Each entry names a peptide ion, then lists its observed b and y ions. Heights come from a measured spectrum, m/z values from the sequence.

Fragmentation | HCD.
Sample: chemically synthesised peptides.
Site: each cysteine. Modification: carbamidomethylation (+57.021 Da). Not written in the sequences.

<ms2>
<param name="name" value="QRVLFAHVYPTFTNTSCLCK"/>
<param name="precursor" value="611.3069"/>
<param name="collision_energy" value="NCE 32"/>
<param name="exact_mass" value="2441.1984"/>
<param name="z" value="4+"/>
<mz_values>147.113 307.143 420.228 426.746 476.280 557.811 580.258 656.862 667.290 715.425 730.396 768.338 852.484 882.381 1114.616</mz_values>
<intensity_values>700 453 189 589 783 999 340 453 599 379 330 352 177 220 303</intensity_values>
<assignment>"y1" "y2" "y3" "b7(2+)" "b8(2+)" "b9(2+)" "y4" "b11(2+)" "y5" "b6" "b12(2+)" "y6" "b7" "y7" "b9"</assignment>
</ms2>

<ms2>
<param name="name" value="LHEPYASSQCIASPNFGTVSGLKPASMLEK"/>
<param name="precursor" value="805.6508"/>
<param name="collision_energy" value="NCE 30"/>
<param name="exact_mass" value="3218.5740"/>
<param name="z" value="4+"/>
<mz_values>147.113 251.150 276.155 356.177 380.193 389.239 399.693 477.246 507.238 520.280 580.821 587.253 592.650 607.312 621.661 630.355 640.309 678.349 680.879 709.390 711.346 775.402 782.924 798.378 839.945 888.472 903.497 931.988 967.506 1013.469 1024.048 1073.602 1160.634 1173.499 1259.703 1417.772</mz_values>
<intensity_values>230 412 175 98 689 91 62 32 71 100 54 239 130 93 47 60 218 42 72 167 386 725 156 302 201 999 199 350 347 227 59 170 317 222 179 239</intensity_values>
<assignment>"y1" "b2" "y2" "b6(2+)" "b3" "y3" "b7(2+)" "b4" "b9(2+)" "y4" "y11(2+)" "b10(2+)" "y17(3+)" "y5" "y18(3+)" "y12(2+)" "b5" "y6" "y13(2+)" "y14(2+)" "b6" "y7" "y15(2+)" "b7" "y16(2+)" "y17(2+)" "y8" "y18(2+)" "y19(2+)" "b9" "y20(2+)" "y10" "y11" "b10" "y12" "y14"</assignment>
</ms2>

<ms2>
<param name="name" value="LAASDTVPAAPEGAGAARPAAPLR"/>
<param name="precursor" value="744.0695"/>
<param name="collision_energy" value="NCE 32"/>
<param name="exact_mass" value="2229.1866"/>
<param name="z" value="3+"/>
<mz_values>175.119 185.128 256.166 343.198 385.256 458.225 554.323 559.272 624.383 658.341 667.370 702.889 738.408 786.934 836.468 886.992 944.505 988.021 1023.540</mz_values>
<intensity_values>55 87 30 7 14 13 30 30 14 30 71 30 27 999 81 64 38 39 18</intensity_values>
<assignment>"y1" "b2" "b3" "b4" "y3" "b5" "y12(2+)" "b6" "y6" "b7" "y14(2+)" "y15(2+)" "y16(2+)" "y17(2+)" "y18(2+)" "y19(2+)" "y20(2+)" "y21(2+)" "y22(2+)"</assignment>
</ms2>

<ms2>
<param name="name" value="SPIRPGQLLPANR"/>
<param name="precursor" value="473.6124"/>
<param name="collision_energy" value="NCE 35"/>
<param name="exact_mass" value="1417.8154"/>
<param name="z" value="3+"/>
<mz_values>175.119 185.092 229.130 276.169 285.672 289.162 298.176 360.199 368.709 425.251 454.277 457.252 481.793 483.280 561.331 570.336 608.352 617.873 666.399 683.420 736.410 849.494 962.578 965.553</mz_values>
<intensity_values>75 37 159 3 11 20 6 80 146 78 53 999 12 5 41 85 14 125 49 33 216 177 19 13</intensity_values>
<assignment>"y1" "b2" "y4(2+)" "b5(2+)" "y5(2+)" "y2" "b3" "y3" "b7(2+)" "b8(2+)" "b4" "y4" "b9(2+)" "y9(2+)" "y10(2+)" "y5" "b6" "y11(2+)" "y12(2+)" "y6" "b7" "b8" "b9" "y9"</assignment>
</ms2>

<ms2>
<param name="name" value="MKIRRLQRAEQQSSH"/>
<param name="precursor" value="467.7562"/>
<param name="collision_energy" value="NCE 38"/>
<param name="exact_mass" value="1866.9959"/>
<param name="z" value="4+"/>
<mz_values>156.077 243.109 330.141 428.256 470.942 513.628 542.639 571.649 641.880 705.909</mz_values>
<intensity_values>999 34 38 57 35 87 94 38 61 59</intensity_values>
<assignment>"y1" "y2" "y3" "b10(3+)" "b11(3+)" "b12(3+)" "b13(3+)" "b14(3+)" "b10(2+)" "b11(2+)"</assignment>
</ms2>